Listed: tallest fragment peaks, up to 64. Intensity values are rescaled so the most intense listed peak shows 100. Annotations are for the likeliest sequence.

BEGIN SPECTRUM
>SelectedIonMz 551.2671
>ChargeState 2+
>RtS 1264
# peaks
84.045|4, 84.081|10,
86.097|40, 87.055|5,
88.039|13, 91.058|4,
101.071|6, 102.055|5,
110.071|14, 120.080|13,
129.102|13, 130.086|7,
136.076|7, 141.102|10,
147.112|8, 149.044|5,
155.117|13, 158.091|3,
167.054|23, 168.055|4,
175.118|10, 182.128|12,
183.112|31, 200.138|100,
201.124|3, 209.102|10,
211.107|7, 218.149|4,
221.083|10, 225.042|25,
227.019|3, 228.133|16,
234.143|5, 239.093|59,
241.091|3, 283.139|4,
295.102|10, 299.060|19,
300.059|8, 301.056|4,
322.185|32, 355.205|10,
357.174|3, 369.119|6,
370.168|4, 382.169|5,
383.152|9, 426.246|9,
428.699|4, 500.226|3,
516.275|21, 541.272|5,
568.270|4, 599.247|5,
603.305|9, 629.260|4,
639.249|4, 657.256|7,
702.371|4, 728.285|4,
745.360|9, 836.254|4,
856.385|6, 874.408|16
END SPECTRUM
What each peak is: 147.112 is y1 +K, 218.149 is y2 +A, 355.205 is y3 +H, 426.246 is y4 +A, 541.272 is y5 +D, 745.360 is y7 +GF, 874.408 is y8 +E, 228.133 is b2 +NI, 357.174 is b3 +E, 129.102 is y1-H2O, 130.086 is y1-NH3, 201.124 is y2-NH3, 856.385 is y8-H2O, 428.699 is y8-H2O^2+, 211.107 is b2-NH3, 87.055 is a1, 200.138 is a2, 84.045 is imm E-H2O, 84.081 is imm K-NH3, 86.097 is imm L/I, 88.039 is imm D, 102.055 is imm E, 110.071 is imm H, 120.080 is imm F
Matches: {"NIEGFDAHAK": 0.99}
Molecular formula: C48H72N14O16
Intensity explained: 44%
Bond coverage: 7 of 9
Source protein: Histidinol dehydrogenase (hisD, A0A0K2G8J1)
Position in protein: 411-420
Species: Nitrospira moscoviensis
Specificity: one end was not made by the enzyme
Residues whose order the peaks leave open: N1-I2, G4-F5

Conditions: The origin of the sample is Nitrospira moscoviensis. Conditions of this sample: run type: fraction series; strain: M-1; genome: NZ_CP011801.1; material: cells; medium: NOB mineral salts medium with nitrite; setting: membrane bioreactor, steady state; extract: soluble protein fraction, high pH reversed-phase fractionated; fraction: high pH fraction 2. The enzyme used for digestion was trypsin. Note that the instrument was Q Exactive.